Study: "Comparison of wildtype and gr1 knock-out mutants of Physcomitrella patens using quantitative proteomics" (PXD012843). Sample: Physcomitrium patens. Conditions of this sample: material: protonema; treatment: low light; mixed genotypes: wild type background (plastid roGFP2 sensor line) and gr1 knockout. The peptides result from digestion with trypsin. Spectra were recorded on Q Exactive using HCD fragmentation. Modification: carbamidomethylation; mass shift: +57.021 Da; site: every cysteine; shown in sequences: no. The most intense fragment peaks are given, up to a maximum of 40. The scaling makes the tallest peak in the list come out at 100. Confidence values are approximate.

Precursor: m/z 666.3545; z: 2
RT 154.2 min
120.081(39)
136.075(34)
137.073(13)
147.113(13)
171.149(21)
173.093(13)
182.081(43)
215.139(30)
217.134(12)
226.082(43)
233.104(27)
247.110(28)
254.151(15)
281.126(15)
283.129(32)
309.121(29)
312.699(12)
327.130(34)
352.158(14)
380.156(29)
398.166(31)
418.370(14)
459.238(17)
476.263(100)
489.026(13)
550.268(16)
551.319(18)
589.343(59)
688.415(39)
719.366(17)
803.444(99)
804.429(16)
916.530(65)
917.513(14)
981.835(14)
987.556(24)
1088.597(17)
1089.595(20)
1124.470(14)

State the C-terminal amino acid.
Arginine (R)

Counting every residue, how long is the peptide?
The peptide has 12 residues.

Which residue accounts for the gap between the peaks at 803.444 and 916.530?
The distance between the peaks is 113.086, which fits the residue mass of leucine or isoleucine (L/I), 113.084.

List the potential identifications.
{"ENTALDVLPFGR": 0.99}

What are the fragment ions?
476.26 (y4); 803.44 (y7); 916.53 (y8); 589.34 (y5); 226.08 (b2-H2O); 688.42 (y6); 120.08 (Imm-F); 327.13 (b3-H2O); 398.17 (b4-H2O); 987.56 (y9); 1089.60 (y10 13C); 459.24 (y4-NH3); 1088.60 (y10); 173.09 (internal TA)

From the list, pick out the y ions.
y4, y5, y6, y7, y8, y9 and y10.

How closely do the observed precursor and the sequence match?
The m/z should be 666.3513 in theory, so the error is +4.8 ppm.

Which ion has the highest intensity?
m/z: 476.263 | Ion: y4 | Description: the last 4 residues (PFGR), charge 1+